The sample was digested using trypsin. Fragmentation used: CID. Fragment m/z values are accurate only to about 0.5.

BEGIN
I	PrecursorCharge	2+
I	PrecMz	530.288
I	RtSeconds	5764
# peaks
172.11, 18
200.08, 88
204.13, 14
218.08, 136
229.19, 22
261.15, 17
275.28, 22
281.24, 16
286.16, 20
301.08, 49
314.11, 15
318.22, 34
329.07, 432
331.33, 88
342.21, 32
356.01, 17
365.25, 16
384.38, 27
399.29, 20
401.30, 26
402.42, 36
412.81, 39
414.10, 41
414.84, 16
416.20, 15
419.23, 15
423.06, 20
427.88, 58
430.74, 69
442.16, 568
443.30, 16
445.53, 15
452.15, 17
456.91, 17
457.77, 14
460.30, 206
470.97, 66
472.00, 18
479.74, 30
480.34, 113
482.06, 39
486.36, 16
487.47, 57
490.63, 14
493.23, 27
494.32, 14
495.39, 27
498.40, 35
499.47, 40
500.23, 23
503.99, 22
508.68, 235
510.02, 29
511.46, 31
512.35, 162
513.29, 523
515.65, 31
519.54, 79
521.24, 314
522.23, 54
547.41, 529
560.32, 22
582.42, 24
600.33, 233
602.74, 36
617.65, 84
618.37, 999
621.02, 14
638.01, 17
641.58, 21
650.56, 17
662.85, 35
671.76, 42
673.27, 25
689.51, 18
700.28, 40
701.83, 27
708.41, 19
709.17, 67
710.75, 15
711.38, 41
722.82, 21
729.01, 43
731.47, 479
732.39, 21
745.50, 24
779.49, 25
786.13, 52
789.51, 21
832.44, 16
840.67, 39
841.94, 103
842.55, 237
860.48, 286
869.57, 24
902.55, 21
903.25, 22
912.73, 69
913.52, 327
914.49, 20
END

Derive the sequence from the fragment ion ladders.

A neutral mass of 1058.561 Da follows from the precursor at m/z 530.288 with charge 2+.

In the y series, reading runs from the C-terminus and begins at water plus a proton (19.018):
y2 218.08: +199.06 = a gap consistent with A + K/Q
y3 331.33: +113.25 = L/I
y4 460.30: +128.97 = E
y5 547.41: +87.11 = S
y6 618.37: +70.96 = A
y7 731.47: +113.10 = L/I
y8 860.48: +129.01 = E
From: last y ion; to: whole peptide (MH+); difference: 199.09 = a gap consistent with A + K/Q

b ions read from the N-terminal end; the starting point is a proton (1.007):
b2 200.08: +199.07 = a gap consistent with A + K/Q
b3 329.07: +128.99 = E
b4 442.16: +113.09 = L/I
b5 513.29: +71.13 = A
b6 600.33: +87.04 = S
b ion 913.52: +313.19 = residues not identified by this step
From the last b ion to the whole peptide (MH+, less water): 128.04 = K/Q

Joining the ladders at b 913.52 and y 218.08: 71.02 = A

So far the sequence reads [199.07 Da]ELASELA(K/Q), with masses in place of the unread parts. L stands for leucine or isoleucine, which have the same mass.

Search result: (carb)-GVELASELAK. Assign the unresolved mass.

The gap of 199.07 is (carb)-GV, calculated 199.096.
The whole peptide comes to 1058.561 Da, against 1058.561 measured.

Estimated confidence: fairly high
Labelled peaks:
218.08,y_2
331.33,y_3
460.30,y_4
547.41,y_5
618.37,y_6
731.47,y_7
860.48,y_8
480.34,y_9^2
200.08,b_2
329.07,b_3
442.16,b_4
513.29,b_5
600.33,b_6
913.52,b_9
711.38,b_7-H2O
842.55,b_8 or y_8-H2O
521.24,precursor-H2O^2
732.39,y_7 13C
914.49,b_9 13C